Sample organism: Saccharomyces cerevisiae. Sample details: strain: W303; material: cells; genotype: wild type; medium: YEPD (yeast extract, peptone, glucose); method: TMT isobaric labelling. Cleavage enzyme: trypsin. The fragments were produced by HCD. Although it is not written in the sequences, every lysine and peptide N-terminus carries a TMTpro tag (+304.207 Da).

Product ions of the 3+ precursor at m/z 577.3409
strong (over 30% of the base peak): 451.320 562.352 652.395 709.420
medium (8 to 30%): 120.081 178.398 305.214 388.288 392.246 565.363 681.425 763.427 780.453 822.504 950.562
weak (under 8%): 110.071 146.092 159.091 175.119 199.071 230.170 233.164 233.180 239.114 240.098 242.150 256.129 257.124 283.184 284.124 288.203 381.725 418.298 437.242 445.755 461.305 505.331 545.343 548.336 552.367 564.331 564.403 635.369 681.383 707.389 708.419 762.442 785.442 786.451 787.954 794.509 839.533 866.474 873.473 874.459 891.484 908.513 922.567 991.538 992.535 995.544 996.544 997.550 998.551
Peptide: SLGFLQQSNK, 99%
Modifications: only the fixed ones | Molecular formula: C65[13C]14H130N16[15N]4O22 | Precursor mass error: -0.6 ppm | Cleavages seen: 9 of 9 | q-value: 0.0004 | Source protein: 26S proteasome regulatory subunit RPN3 (RPN3, P40016) | Species: Saccharomyces cerevisiae | Neutral mass: 1729.001 Da | Stretches of unproven order: none
Identified fragments:
120.08 → imm. F
242.15 → internal LQ
257.12 → internal QQ
283.18 → y2^2
305.21 → cleaved tag
381.73 → y4-H2O^2
392.25 → b1
445.76 → y5-H2O^2
451.32 → y1
505.33 → b2
548.34 → y2-NH3
562.35 → b3
565.36 → y2
635.37 → y3-NH3
652.40 → y3
681.43 → a4
709.42 → b4
762.44 → y4-H2O
763.43 → y4-NH3
780.45 → y4
794.51 → a5
822.50 → b5
891.48 → y5-NH3
908.51 → y5
922.57 → a6
950.56 → b6